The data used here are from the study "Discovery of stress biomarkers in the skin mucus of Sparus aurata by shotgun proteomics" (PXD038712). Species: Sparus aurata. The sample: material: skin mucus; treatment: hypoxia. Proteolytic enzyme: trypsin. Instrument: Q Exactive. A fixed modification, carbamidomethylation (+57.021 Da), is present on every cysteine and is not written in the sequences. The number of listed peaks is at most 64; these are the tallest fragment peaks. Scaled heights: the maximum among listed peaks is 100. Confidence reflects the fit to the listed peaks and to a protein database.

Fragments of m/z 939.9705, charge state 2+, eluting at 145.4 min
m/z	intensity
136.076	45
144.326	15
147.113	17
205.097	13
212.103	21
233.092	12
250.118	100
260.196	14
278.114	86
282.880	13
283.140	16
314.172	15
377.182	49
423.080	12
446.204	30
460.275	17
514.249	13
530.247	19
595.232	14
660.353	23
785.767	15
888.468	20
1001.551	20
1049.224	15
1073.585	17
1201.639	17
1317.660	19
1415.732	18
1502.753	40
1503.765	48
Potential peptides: {"NYVSVDEAIDLAEEALK": "firm, 99%"}
Precursor error: +0.3 ppm
Explained intensity: 72%
Backbone bonds with an ion: 10 of 16
Protein: Interferon-induced protein with tetratricopeptide repeats 1-like (LOC115590993, A0A671URK2)
Protein's organism: Sparus aurata
Stretches of unproven order: N1-Y2, V5-D6, E7-A8, D10-L11, A12-E13, E14-A15
Assignments: a_2 at 250.118; b_2 at 278.114; b_3 at 377.182; y_14 iso1 at 1503.765; imm(Y) at 136.076; y_14 at 1502.753; b_4-H2O at 446.204; y_6 at 660.353; y_8 at 888.468; y_9 at 1001.551; y_13 at 1415.732; y_4 at 460.275; y_11 at 1201.639; y_1 at 147.113; EAI internal at 314.172; y_2 at 260.196